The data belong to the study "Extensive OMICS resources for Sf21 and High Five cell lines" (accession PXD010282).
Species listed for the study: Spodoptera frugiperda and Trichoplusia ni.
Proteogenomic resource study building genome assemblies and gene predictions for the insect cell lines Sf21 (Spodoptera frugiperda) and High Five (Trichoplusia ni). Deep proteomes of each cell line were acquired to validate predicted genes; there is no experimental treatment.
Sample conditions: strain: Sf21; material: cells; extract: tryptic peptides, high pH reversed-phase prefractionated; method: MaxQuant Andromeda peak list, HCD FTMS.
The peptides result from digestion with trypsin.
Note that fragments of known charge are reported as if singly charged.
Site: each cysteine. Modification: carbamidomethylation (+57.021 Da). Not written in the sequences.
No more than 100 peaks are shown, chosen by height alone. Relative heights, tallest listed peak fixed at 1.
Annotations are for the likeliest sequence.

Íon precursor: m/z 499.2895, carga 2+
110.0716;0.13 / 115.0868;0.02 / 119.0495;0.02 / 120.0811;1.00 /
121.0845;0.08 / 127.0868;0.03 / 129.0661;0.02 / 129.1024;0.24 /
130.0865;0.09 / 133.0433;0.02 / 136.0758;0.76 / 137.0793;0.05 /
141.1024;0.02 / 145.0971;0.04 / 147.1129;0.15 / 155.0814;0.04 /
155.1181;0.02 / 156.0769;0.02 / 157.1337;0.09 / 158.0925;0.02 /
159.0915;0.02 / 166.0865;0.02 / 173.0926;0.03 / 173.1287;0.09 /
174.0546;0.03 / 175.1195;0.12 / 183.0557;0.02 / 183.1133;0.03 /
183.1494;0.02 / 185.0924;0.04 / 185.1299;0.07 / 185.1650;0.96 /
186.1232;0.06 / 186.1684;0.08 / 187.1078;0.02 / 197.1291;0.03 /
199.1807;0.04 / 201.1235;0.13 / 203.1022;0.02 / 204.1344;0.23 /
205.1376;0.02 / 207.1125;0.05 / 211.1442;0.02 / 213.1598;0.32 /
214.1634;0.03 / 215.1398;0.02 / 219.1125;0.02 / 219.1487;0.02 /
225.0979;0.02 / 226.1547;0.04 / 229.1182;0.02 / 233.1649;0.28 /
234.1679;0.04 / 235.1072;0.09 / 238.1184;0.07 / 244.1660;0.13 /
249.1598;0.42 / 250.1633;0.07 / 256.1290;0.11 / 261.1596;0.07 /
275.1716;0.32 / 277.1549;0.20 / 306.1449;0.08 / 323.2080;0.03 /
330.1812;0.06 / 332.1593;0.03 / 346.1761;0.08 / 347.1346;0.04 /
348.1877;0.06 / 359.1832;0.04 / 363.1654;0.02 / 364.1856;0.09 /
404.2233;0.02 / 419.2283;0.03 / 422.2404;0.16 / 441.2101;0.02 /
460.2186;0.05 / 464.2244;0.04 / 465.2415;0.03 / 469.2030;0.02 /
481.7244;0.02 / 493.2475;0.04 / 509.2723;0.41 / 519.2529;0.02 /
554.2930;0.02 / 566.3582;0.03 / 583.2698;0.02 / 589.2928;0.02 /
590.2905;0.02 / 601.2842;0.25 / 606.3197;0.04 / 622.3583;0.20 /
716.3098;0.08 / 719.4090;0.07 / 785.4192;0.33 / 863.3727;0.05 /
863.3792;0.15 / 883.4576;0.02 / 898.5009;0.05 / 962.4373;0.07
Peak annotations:
147.1129	y1
204.1344	y2
275.1716	y3
422.2404	y4
509.2723	y5
622.3583	y6
785.4192	y7
898.5009	y8
213.1598	b2
129.1024	y1-H2O
130.0865	y1-NH3
186.1232	y2-H2O
187.1078	y2-NH3
185.1650	a2
129.0661	int(AG)
173.1287	int(IS-CO)
183.1133	int(IS-H2O)
201.1235	int(IS)
207.1125	int(SF-CO)
219.1125	int(FA)
235.1072	int(SF)
249.1598	int(LY-CO)
277.1549	int(LY)
306.1449	int(SFA)
346.1761	int(YIS-H2O)
363.1654	int(SFAG)
364.1856	int(YIS)
419.2283	int(ISFA)
120.0811	imm F
136.0758	imm Y
121.0845	imm F M+1
137.0793	imm Y M+1
186.1684	a2 M+1
205.1376	y2 M+1
214.1634	b2 M+1
250.1633	int(LY-CO) M+1
Sequence: VLYISFAGK, probability 99%
PTMs: none
Monoisotopic mass: 996.5644 Da
Precursor mass error: +0.0 ppm
Bonds covered: 8 of 8
Protein match: Leukocyte receptor cluster member 8 homolog (LOC118269540, A0A2H1W923)
Protein positions: 229-237
Protein's organism: Spodoptera frugiperda
Order not fixed by the main ion series: none